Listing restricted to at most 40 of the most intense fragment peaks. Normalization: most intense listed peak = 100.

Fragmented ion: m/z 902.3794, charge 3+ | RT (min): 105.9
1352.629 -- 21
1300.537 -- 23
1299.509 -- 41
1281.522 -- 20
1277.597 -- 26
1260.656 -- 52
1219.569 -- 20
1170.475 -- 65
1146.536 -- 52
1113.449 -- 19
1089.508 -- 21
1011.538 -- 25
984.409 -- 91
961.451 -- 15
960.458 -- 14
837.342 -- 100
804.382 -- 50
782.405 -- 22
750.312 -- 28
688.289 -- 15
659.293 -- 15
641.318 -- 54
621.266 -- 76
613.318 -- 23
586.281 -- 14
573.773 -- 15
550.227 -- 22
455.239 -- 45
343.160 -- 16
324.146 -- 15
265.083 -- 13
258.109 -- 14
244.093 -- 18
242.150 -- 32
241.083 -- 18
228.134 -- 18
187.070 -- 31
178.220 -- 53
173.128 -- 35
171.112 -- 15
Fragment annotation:
y7	837.342
y8	984.409
y5	621.266
y10	1170.475
b5	641.318
b10	1146.536
b6	804.382
b4	455.239
y11	1299.509
GE internal	187.070
y6	750.312
y4	550.227
b9	1089.508
y11-H2O	1281.522
y9	1113.449
GEG internal	244.093
VGEG internal	343.160
HW internal	324.146
b10++	573.773
VHWY internal	586.281
b8	960.458
y2	265.083
Assignment: AFVHWYVGEGMEEGEFSEAREDM (prob. 99%)
Elemental formula: C119H165N29O40S2 | Calculated monoisotopic mass: 2704.1210 Da | Mass error: -1.7 ppm | Intensity explained: 65% | Backbone bonds with an ion: 15 of 22 | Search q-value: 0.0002 | Neutral mass: 2704.116 Da

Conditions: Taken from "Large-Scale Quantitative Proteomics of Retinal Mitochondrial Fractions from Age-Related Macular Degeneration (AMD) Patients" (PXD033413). Sample: Homo sapiens. Conditions of this sample: material: retinal pigment epithelium, organelle-enriched fraction; clinical group: early AMD (Minnesota Grading System stage 2). Peptides were generated by digestion with trypsin. MS/MS acquired on Orbitrap Fusion Lumos.